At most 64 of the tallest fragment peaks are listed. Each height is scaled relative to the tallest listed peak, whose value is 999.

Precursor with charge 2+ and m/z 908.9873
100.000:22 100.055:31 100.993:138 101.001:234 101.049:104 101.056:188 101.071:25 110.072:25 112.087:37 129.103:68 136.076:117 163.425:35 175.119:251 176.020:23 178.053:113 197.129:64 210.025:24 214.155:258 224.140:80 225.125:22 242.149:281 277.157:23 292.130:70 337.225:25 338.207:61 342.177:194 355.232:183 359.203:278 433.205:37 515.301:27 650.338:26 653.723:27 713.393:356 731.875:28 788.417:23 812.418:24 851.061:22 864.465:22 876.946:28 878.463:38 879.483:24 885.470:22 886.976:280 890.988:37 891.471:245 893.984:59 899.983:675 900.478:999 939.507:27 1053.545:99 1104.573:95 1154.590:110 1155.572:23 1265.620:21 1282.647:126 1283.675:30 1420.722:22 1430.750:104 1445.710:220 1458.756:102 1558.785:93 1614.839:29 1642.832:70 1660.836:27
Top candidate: QLIYQTNSRPTGVPSR
Est. probability: 90%
Modified residues: none
Calculated mass: 1815.9591 Da
Error: +0.5 ppm
Explained intensity: 70%
Precursor neutral mass: 1815.960 Da
Explained peaks:
mz,ion
900.478,precursor-NH3++
899.983,precursor-H2O++
713.393,y7
242.149,b2
359.203,y3
214.155,a2
175.119,y1
1445.710,y13-NH3
342.177,y3-NH3
355.232,b3
1282.647,y12-NH3
136.076,immonium Y
1154.590,y11-NH3
1458.756,b13
1053.545,y10-NH3
1104.573,b9
1558.785,y14-NH3
224.140,b2-H2O
292.130,int YQ
1642.832,b15
197.129,int VP
338.207,b3-NH3
112.087,immonium R-NH3
731.875,y13++
515.301,y5
939.507,y9-NH3
650.338,y12++
337.225,b3-H2O
101.071,a1
788.417,y14++
225.125,b2-NH3

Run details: Origin (species): Sus scrofa domesticus. Recorded for this sample: strain: primary endometrial cells; material: extracellular vesicles from cell culture medium; medium: DMEM without fetal bovine serum. Digestion: trypsin. Analysis was carried out on Q Exactive.